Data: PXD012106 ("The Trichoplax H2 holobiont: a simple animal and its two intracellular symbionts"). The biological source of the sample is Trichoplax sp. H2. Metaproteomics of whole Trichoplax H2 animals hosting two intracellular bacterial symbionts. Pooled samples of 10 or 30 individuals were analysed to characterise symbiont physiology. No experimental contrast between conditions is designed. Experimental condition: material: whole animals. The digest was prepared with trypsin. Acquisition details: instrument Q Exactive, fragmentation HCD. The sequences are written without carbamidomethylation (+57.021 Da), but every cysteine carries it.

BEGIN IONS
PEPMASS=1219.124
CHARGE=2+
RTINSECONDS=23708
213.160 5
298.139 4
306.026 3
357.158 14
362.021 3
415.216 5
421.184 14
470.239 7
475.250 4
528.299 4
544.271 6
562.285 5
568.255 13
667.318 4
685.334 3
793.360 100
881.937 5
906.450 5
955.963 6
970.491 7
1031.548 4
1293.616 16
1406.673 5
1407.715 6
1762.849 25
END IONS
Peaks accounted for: y4 421.184; y5 568.255; y8 793.360; y9 906.450; y14 1293.616; y18 1762.849; y18^2 881.937; b2 213.160; b4 415.216; b5 528.299; int PCV 357.158; int PCVL 470.239
Assignment: VLDSLFPCVLGGTTAIPGAFGCGK [probable]
Modified residues: only the fixed ones; Formula: C109H173N27O32S2; Monoisotopic mass: 2436.2181 Da; Intensity explained: 78%; Neutral mass: 2436.233 Da